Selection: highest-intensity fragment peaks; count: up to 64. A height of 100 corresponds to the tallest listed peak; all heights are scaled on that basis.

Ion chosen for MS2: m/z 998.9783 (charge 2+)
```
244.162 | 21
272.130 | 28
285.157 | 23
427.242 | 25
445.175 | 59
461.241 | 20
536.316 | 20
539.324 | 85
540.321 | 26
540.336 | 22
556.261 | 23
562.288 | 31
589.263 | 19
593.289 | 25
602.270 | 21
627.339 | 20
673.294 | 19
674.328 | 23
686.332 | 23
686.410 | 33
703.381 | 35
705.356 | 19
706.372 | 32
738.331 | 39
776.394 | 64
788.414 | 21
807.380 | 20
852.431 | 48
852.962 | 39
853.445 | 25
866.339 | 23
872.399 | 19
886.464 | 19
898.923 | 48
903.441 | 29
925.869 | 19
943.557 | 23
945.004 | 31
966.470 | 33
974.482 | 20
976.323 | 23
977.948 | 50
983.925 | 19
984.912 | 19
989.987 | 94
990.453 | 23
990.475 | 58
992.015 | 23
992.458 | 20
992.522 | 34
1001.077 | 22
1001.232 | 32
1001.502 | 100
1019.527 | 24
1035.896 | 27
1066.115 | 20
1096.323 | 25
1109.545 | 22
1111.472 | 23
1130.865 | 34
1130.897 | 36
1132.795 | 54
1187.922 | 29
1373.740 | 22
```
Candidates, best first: {"APGSLIFEATDDDELTFR": "60%", "something unlisted": "40%"}
Peak assignments: {"precursor-H2O 2+": 989.987, "b6": 539.324, "precursor-NH3 2+": 990.475, "y9": 1111.472, "y4": 536.316, "b9": 886.464}

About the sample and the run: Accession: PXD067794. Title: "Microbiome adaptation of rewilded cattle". The sample was obtained from Bos taurus. Sample details: material: feces; setting: rewilded free-ranging herd, forest and coastal foraging; extract: microbial cell protein, in-gel tryptic digest. Cleaved with trypsin. Instrument used: timsTOF Pro.